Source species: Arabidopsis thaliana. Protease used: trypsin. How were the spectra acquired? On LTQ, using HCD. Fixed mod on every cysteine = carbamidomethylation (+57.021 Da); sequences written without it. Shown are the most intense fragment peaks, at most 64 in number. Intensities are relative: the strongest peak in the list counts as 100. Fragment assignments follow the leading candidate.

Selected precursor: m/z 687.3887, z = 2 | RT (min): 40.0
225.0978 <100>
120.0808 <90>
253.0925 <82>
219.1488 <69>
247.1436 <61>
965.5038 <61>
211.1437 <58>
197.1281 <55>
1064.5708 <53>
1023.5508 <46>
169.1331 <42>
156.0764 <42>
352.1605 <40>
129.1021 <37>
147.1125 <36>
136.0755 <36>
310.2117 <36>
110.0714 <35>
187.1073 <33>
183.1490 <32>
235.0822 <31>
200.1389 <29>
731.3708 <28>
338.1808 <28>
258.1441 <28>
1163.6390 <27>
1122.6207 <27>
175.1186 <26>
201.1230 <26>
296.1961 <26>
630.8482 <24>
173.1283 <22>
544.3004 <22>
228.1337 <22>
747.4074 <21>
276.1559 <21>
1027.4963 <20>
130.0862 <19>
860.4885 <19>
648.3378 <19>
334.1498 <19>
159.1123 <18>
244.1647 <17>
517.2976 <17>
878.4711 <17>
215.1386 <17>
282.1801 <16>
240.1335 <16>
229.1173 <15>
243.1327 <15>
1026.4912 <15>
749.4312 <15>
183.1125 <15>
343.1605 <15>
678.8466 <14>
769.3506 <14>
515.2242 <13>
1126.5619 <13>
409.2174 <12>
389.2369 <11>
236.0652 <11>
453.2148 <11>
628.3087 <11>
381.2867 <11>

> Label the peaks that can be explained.
- 175.1186: y(1)+ +R
- 409.2174: y(3)+ +YA
- 749.4312: y(6)+ +QVL
- 878.4711: y(7)+ +E
- 965.5038: y(8)+ +S
- 1064.5708: y(9)+ +V
- 1163.6390: y(10)+ +V
- 630.8482: y(11)++ +P
- 211.1437: b(2)+ +LP
- 310.2117: b(3)+ +V
- 183.1490: a(2)+
- 296.1961: internal PVV
- 136.0755: imm. Y

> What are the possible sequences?
LPVVSEQVLYAR
Match probability: 90%
Also possible: none

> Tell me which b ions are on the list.
b2 and b3.

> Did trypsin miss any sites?
None.